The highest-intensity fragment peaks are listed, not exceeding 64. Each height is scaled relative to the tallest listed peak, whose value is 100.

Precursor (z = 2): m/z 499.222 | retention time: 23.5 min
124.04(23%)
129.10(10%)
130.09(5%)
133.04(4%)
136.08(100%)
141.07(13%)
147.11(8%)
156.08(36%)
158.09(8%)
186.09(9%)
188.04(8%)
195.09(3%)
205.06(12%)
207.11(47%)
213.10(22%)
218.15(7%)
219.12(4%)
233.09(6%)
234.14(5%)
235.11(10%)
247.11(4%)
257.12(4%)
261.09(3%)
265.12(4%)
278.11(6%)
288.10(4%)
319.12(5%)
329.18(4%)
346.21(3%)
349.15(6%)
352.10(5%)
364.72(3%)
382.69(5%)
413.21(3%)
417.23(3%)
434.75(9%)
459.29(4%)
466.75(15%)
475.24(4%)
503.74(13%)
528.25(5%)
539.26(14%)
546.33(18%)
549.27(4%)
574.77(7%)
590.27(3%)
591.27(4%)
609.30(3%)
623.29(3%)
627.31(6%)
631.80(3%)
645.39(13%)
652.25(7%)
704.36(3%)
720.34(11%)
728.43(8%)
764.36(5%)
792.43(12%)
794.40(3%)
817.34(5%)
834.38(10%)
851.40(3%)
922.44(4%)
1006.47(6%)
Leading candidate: YNGNWESK [0.98]
Molecular formula: C44H60N12O15 | Calculated mass: 996.4301 Da | Bonds covered: 5 of 7 | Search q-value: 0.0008 | Organism: Aspergillus oryzae | Observed mass: 996.429 Da | Order not fixed by the main ion series: G3-N4, W5-E6
Fragment annotation:
124.04(23%) = n/a
129.10(10%) = y1-H2O
130.09(5%) = y1-NH3
133.04(4%) = n/a
136.08(100%) = imm Y
141.07(13%) = n/a
147.11(8%) = y1
156.08(36%) = n/a
158.09(8%) = n/a
186.09(9%) = n/a
188.04(8%) = n/a
195.09(3%) = n/a
205.06(12%) = n/a
207.11(47%) = n/a
213.10(22%) = n/a
218.15(7%) = n/a
219.12(4%) = n/a
233.09(6%) = n/a
234.14(5%) = y2
235.11(10%) = n/a
247.11(4%) = n/a
257.12(4%) = n/a
261.09(3%) = b2-NH3
265.12(4%) = n/a
278.11(6%) = b2
288.10(4%) = n/a
319.12(5%) = n/a
329.18(4%) = n/a
346.21(3%) = n/a
349.15(6%) = n/a
352.10(5%) = n/a
364.72(3%) = n/a
382.69(5%) = n/a
413.21(3%) = n/a
417.23(3%) = n/a
434.75(9%) = n/a
459.29(4%) = n/a
466.75(15%) = n/a
475.24(4%) = n/a
503.74(13%) = n/a
528.25(5%) = n/a
539.26(14%) = n/a
546.33(18%) = n/a
549.27(4%) = y4
574.77(7%) = n/a
590.27(3%) = n/a
591.27(4%) = n/a
609.30(3%) = n/a
623.29(3%) = n/a
627.31(6%) = n/a
631.80(3%) = n/a
645.39(13%) = n/a
652.25(7%) = n/a
704.36(3%) = n/a
720.34(11%) = y6
728.43(8%) = n/a
764.36(5%) = n/a
792.43(12%) = n/a
794.40(3%) = n/a
817.34(5%) = y7-NH3
834.38(10%) = y7
851.40(3%) = n/a
922.44(4%) = n/a
1006.47(6%) = n/a

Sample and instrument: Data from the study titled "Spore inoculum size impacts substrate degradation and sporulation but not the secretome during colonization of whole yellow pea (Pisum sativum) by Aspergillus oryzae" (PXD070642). Species listed for the study: Lathyrus oleraceus and Aspergillus oryzae RIB40. Conditions of this sample: material: aqueous extract of colonized pea; time: 7 days; medium: whole yellow pea (solid-state fermentation). Cleaved with trypsin. Instrument used: Orbitrap Exploris 480.